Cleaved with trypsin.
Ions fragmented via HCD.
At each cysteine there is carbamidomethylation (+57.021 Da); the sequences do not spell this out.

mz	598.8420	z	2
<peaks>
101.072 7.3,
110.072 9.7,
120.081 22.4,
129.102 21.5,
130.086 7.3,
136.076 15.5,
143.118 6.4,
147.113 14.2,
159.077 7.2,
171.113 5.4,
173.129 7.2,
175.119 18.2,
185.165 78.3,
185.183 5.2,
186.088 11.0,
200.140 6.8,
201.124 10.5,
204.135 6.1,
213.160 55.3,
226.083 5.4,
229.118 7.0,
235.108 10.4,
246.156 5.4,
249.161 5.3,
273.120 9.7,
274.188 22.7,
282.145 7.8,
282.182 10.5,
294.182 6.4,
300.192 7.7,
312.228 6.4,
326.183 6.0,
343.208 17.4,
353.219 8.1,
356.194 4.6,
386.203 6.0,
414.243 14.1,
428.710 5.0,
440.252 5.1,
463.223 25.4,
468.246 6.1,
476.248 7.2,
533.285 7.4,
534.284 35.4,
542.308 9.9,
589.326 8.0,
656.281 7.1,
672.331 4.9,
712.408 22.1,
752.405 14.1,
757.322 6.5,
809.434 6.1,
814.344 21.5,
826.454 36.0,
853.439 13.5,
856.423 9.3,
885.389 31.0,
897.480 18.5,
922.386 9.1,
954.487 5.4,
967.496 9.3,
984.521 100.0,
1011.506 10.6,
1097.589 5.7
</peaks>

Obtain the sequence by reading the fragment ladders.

The precursor ion at m/z 598.8420 carries charge 2+, so its neutral mass is 1195.669 Da.

In the y series, reading runs from the C-terminus and begins at water plus a proton (19.018):
y1 175.119: +156.101 = R
y2 246.156: +71.037 = A
y3 343.208: +97.052 = P
y4 414.243: +71.035 = A
y5 542.308: +128.065 = Q
y7 712.408: +170.100 = a mass that would fit A + V, or G + L/I
y8 826.454: +114.046 = N
y9 897.480: +71.026 = A
y10 984.521: +87.041 = S
Mass difference, last y ion to MH+: 212.16 = a mass that would fit L/I + V

Start at 1.007 (a proton) and follow the b series from the N-terminus:
b2 213.160: +212.153 = a mass that would fit L/I + V
b3 300.192: +87.032 = S

The steps fix [212.153 Da]SAN[170.100 Da]QAPAR, where a mass stands for residues that they leave open.

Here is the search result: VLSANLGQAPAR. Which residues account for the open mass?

The gap of 212.153 is VL, calculated 212.152.
The gap of 170.100 is LG, calculated 170.106.
Calculated mass 1195.667 Da; observed 1195.669 Da.

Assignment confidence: 0.99
Ions assigned: {"175.12": "y1", "246.16": "y2", "343.21": "y3", "414.24": "y4", "542.31": "y5", "712.41": "y7", "826.45": "y8", "897.48": "y9", "984.52": "y10", "213.16": "b2", "300.19": "b3", "326.18": "y3-NH3", "809.43": "y8-NH3", "967.50": "y10-NH3", "282.18": "b3-H2O", "353.22": "b4-H2O", "468.25": "b5-NH3", "185.17": "a2", "143.12": "internal LG-CO", "159.08": "internal SA", "171.11": "internal LG", "173.13": "internal LS-CO", "186.09": "internal AN", "201.12": "internal LS", "273.12": "internal SAN", "356.19": "internal ANLG", "386.20": "internal LSAN", "101.07": "immonium Q"}